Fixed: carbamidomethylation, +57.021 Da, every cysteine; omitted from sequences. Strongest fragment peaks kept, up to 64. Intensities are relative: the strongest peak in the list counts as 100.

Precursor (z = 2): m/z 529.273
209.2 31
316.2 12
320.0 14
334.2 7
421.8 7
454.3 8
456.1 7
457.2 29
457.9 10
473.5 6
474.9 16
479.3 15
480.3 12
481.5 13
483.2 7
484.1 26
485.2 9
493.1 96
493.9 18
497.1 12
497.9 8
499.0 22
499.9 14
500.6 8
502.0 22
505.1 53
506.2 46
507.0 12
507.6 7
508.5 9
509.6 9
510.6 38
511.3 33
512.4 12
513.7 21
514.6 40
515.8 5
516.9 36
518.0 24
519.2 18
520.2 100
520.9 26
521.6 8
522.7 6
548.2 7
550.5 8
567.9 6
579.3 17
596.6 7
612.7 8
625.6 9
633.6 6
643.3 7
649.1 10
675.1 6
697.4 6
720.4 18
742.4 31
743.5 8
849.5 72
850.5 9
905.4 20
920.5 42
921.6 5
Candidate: HAEAVAYYK[+6.0201]
Reliability: 0.99
Elemental formula: C43[13C]6H70N12O14 | Bonds covered: 6 of 8 | From protein: Small glutamine-rich tetratricopeptide repeat-containing protein alpha (Sgta, Q8BJU0) | Position in protein: 176-184 | Organism: Mus musculus | Measured neutral mass: 1056.531 Da | Residues the ladder does not order: A4-A6
Annotated peaks:
209.2 31 b2+
316.2 12 y2+
320.0 14 ?
334.2 7 ?
421.8 7 ?
454.3 8 ?
456.1 7 ?
457.2 29 ?
457.9 10 ?
473.5 6 ?
474.9 16 ?
479.3 15 y3+
480.3 12 ?
481.5 13 ?
483.2 7 ?
484.1 26 ?
485.2 9 ?
493.1 96 ?
493.9 18 ?
497.1 12 ?
497.9 8 ?
499.0 22 ?
499.9 14 ?
500.6 8 ?
502.0 22 ?
505.1 53 ?
506.2 46 ?
507.0 12 ?
507.6 7 ?
508.5 9 ?
509.6 9 ?
510.6 38 ?
511.3 33 ?
512.4 12 ?
513.7 21 ?
514.6 40 ?
515.8 5 ?
516.9 36 ?
518.0 24 ?
519.2 18 ?
520.2 100 parent-H2O++
520.9 26 ?
521.6 8 ?
522.7 6 ?
548.2 7 ?
550.5 8 ?
567.9 6 ?
579.3 17 b6+
596.6 7 ?
612.7 8 ?
625.6 9 ?
633.6 6 ?
643.3 7 ?
649.1 10 ?
675.1 6 ?
697.4 6 ?
720.4 18 y6+
742.4 31 b7+
743.5 8 b7+ iso1
849.5 72 y7+
850.5 9 y7+ iso1
905.4 20 b8+
920.5 42 y8+
921.6 5 y8+ iso1

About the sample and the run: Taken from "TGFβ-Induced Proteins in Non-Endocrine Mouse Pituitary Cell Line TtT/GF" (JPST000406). The sample comes from Mus musculus. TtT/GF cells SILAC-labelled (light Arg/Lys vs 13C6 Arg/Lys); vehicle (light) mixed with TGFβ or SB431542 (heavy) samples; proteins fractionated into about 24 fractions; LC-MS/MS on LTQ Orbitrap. Sample details: strain: TtT/GF; material: cultured cells; silac mix: vehicle (light) and TGFβ (heavy); fraction: fraction 13. Protease for the digest: trypsin. The peptides were measured on LTQ Orbitrap. MS2 resolution: low (0.5 m/z tolerance).